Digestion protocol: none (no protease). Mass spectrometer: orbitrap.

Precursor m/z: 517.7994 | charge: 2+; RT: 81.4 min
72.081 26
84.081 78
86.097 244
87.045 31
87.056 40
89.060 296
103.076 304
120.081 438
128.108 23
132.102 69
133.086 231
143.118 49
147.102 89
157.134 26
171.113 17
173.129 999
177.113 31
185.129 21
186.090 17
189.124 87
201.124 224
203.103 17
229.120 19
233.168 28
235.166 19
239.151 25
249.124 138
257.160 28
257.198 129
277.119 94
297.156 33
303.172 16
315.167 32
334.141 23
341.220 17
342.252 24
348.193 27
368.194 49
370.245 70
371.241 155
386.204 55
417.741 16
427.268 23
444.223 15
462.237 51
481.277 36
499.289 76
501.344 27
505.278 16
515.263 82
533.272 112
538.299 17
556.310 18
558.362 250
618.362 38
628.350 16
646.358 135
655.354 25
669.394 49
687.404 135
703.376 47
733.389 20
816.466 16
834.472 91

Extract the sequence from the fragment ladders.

At charge 2+, a precursor m/z of 517.7994 gives a neutral mass of 1033.584 Da.

y fragments, read from the C-terminus, starting with one water and one proton (19.018):
y1 132.102: +113.084 = L/I
y2 189.124: +57.022 = G
y(n) 501.344: +312.220 = maybe R + R
y(n) 558.362: +57.018 = G
y(n) 687.404: +129.042 = E
y(n) 834.472: +147.068 = F
End of the y ladder to MH+: 200.12 = a gap that may be L/I + S, or T + V (this step gives no order)

With a proton (1.007) as the starting point, the b ladder from the N-terminus reads:
b2 201.124: +200.117 = a gap that may be L/I + S, or T + V (this step gives no order)
b3 348.193: +147.069 = F
b(n) 733.389: +385.196 = a gap, not read here
Gap between the last b ion and the whole peptide (MH+, less water): 283.19 = a gap, not read here

The complement of y 501.344 lies 199.13 from b 733.389: a gap that may be A + K (this step gives no order)
The complement of y 189.124 lies 113.09 from b 733.389: L/I

Putting the steps together: [gap 200.117]FEG[gap 199.13]LGL. This is not a full sequence. L stands for leucine or isoleucine, which have the same mass.

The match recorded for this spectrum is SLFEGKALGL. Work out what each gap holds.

200.117 = SL (calculated 200.116)
199.13 = KA (calculated 199.132)
Its calculated mass is 1033.581 Da, and the precursor gives 1033.584.

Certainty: very strong, 99%
Interpreted peaks:
173.129  a2
120.081  imm(F)
558.362  y6
86.097  imm(L/I)
201.124  b2
249.124  internal FE-28
687.404  y7
277.119  internal FE
834.472  y8
189.124  y2
84.081  imm(K-17)
370.245  internal GKAL
132.102  y1
386.204  internal EGKA
462.237  internal FEGK
669.394  y7-18
297.156  internal EGK-18
315.167  internal EGK
257.160  internal GKA
501.344  y5
348.193  b3
157.134  internal AL-28
334.141  internal FEG
185.129  internal AL
733.389  b7
171.113  y2-18
816.466  y8-18
417.741  y8^2